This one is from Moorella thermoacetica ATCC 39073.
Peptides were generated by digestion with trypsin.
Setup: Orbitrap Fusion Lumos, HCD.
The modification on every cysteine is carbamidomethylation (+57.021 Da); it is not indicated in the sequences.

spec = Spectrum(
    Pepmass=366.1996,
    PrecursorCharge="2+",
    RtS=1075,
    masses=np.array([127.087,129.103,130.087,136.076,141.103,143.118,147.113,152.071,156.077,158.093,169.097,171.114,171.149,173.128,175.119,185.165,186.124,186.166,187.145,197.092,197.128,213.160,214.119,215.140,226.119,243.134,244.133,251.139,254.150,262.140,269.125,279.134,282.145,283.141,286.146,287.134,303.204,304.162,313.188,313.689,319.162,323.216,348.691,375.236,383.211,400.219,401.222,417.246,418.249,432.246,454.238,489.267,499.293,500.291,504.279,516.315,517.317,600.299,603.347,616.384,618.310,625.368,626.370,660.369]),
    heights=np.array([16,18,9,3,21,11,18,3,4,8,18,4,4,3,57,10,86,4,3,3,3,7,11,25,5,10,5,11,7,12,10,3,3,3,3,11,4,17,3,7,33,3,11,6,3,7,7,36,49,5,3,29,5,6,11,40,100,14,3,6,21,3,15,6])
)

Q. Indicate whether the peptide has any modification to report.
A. No modification to report.

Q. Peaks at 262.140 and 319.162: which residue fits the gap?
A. Gap 57.022: glycine (G), residue mass 57.021.

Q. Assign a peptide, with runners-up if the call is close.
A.
#1 IEGIGDK [0.99]

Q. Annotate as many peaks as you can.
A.
ion	m/z
y3	319.162
y5	489.267
a2	215.140
y6	618.310
y1-H2O	129.103
y1	147.113
y6-H2O	600.299
y2	262.140
b2	243.134
y1-NH3	130.087
y2-H2O	244.133
y4	432.246
b3-H2O	282.145

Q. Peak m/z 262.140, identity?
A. The peak at m/z 262.140 is assigned to y2, which represents the last 2 residues (DK), charge 1+.